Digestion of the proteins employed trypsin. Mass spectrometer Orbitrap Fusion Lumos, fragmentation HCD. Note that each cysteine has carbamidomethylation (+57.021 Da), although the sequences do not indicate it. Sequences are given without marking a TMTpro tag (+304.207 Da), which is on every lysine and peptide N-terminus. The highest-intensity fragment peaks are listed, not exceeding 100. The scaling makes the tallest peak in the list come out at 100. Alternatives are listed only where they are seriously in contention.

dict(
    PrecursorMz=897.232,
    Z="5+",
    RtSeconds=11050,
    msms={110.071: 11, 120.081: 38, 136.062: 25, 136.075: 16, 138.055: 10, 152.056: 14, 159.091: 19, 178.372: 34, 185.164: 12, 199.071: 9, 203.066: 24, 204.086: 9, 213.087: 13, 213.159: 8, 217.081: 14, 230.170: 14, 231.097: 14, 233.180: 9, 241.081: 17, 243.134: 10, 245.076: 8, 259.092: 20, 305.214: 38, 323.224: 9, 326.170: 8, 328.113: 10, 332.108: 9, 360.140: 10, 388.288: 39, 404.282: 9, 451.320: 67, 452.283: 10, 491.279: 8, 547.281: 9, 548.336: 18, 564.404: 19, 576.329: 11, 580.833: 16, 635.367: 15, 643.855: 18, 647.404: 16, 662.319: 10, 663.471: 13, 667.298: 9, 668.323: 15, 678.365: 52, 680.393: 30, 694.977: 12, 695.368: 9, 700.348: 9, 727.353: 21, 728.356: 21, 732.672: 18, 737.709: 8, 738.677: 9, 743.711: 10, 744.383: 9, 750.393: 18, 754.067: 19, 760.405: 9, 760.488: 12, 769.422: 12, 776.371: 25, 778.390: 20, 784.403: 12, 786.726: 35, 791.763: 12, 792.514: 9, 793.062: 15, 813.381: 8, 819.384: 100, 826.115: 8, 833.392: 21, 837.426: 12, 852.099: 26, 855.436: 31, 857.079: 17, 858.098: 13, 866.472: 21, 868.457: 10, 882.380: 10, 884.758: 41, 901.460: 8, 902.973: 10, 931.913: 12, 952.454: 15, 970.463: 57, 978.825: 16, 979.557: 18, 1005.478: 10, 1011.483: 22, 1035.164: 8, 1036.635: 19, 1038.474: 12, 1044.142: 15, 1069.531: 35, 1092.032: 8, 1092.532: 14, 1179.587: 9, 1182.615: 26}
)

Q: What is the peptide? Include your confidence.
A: GEATDLLRGS(+79.97)S(+79.97)PDVHTLLEITEESDAVLVDKSDSD (prob. 0.98)

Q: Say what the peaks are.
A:
819.384 b19^3
970.463 y6
305.214 whole tag
1069.531 y7
855.436 y5
1182.615 y8
776.371 b18^3
203.066 y2-H2O
833.392 b13-H3PO4^2
727.353 b11-H3PO4^2
778.390 b5
750.393 a5
643.855 b10-H3PO4^2
857.079 b20^3
580.833 b8^2
647.404 VDK internal
1044.142 b25^3
952.454 y6-H2O
635.367 DKS internal
931.913 b14^2
760.488 LVDK internal
837.426 y5-H2O
110.071 Imm-H
882.380 b13^2
1005.478 y16-NH3^2
360.140 TEE internal
667.298 b15^3
738.677 b17^3
1179.587 b19-H3PO4^2
332.108 ESD internal
491.279 b2

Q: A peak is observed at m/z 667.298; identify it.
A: m/z 667.298 is b15^3: the first 15 residues (GEATDLLRGSSPDVH), charge 3+.

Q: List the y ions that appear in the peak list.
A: y5, y6, y7 and y8.

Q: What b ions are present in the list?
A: b2, b5, b8, b13, b14, b15, b17, b18, b19, b20 and b25.

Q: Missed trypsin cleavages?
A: 2 found, after R8 and K31.